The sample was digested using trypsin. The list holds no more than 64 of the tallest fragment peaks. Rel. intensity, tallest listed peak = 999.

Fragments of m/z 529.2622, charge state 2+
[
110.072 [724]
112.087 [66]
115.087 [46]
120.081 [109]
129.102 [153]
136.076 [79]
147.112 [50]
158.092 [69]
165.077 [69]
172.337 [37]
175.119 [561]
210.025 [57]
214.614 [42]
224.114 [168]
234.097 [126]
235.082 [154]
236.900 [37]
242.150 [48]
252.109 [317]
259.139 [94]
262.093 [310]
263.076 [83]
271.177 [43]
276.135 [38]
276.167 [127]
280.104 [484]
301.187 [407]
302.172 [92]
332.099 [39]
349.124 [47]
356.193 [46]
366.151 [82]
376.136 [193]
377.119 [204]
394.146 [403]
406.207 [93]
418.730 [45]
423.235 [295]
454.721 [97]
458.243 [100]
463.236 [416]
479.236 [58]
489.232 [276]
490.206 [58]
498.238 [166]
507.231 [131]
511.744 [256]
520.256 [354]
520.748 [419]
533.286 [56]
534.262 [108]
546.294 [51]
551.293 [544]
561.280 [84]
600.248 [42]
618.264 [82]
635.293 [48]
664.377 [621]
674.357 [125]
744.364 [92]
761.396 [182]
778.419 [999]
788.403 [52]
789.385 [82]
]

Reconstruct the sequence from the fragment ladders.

The neutral mass is 1056.510 Da for the 2+ precursor at m/z 529.2622.

The y series is read from the C-terminus and starts from water plus a proton (19.018):
y1 175.119: +156.101 = R
y2 276.167: +101.048 = T
y3 423.235: +147.068 = F
y4 551.293: +128.058 = Q
y5 664.377: +113.084 = L/I
y6 778.419: +114.042 = N
Last y ion to MH+: 279.10 = an open gap

From the N-terminus, the b series, with one proton (1.007) as its origin:
b? 280.104: +279.097 = an open gap
b? 394.146: +114.042 = N
b? 507.231: +113.085 = L/I
b? 635.293: +128.062 = Q
Spacing between the final b ion and MH+ minus water: 404.21 = an open gap

These singly charged ions give only part of the sequence: <gap 279.097>NLQFTR. Read L as L or I.

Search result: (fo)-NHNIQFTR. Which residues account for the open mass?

Gap 279.097 -> (fo)-NH (279.097)
The peptide's calculated mass is 1056.510 Da.

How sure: fairly high, 90%
Peak labels: 110.072 immonium H, 112.087 immonium R-NH3, 120.081 immonium F, 158.092 y1-NH3, 175.119 y1, 242.150 internal-IQ, 252.109 a2, 259.139 y2-NH3, 262.093 b2-H2O, 263.076 b2-NH3, 276.135 internal-QF, 276.167 y2, 280.104 b2, 356.193 internal-NIQ, 366.151 a3, 376.136 b3-H2O, 377.119 b3-NH3, 394.146 b3, 406.207 y3-NH3, 423.235 y3, 458.243 y7^2, 479.236 a4, 490.206 b4-NH3, 507.231 b4, 520.256 p-H2O^2, 520.748 p-NH3^2, 533.286 y4-H2O, 534.262 y4-NH3, 551.293 y4, 618.264 b5-NH3, 635.293 b5, 664.377 y5, 761.396 y6-NH3, 778.419 y6